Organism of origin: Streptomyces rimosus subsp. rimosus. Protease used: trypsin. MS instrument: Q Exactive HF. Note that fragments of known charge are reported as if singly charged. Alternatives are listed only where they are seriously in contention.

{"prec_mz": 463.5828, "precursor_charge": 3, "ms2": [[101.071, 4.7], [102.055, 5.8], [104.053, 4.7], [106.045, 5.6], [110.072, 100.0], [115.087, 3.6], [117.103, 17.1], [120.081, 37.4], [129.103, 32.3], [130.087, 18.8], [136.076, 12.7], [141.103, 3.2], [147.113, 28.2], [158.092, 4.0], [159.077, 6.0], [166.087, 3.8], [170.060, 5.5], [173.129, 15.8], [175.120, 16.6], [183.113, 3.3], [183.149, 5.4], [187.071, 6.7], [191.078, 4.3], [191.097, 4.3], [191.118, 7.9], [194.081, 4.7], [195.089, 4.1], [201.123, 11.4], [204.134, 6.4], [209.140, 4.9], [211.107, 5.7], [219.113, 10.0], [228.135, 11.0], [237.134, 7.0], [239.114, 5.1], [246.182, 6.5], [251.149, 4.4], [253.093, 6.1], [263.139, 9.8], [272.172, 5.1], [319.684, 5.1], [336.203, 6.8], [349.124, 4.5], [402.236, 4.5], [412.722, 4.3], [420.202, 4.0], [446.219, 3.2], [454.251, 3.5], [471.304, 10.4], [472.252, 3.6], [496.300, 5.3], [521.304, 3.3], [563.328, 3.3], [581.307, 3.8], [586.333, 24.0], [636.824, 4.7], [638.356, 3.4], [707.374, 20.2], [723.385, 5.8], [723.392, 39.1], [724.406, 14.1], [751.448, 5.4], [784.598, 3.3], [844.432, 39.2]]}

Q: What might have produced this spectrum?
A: VQAFVHGEAGFVK
Confidence: 99%

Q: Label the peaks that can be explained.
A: {"147.113": "y1", "246.182": "y2", "521.304": "y5", "707.374": "y7", "844.432": "y8", "472.252": "y9^2+", "581.307": "y11^2+", "228.135": "b2", "129.103": "y1-18", "130.087": "y1-17", "636.824": "y12-17^2+", "211.107": "b2-17", "159.077": "int. GE-28", "187.071": "int. GE", "191.118": "int. AF-28", "195.089": "int. HG", "209.140": "int. VH-28", "219.113": "int. AF", "237.134": "int. VH", "101.071": "imm Q", "102.055": "imm E", "110.072": "imm H", "120.081": "imm F"}

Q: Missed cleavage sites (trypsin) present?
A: Zero.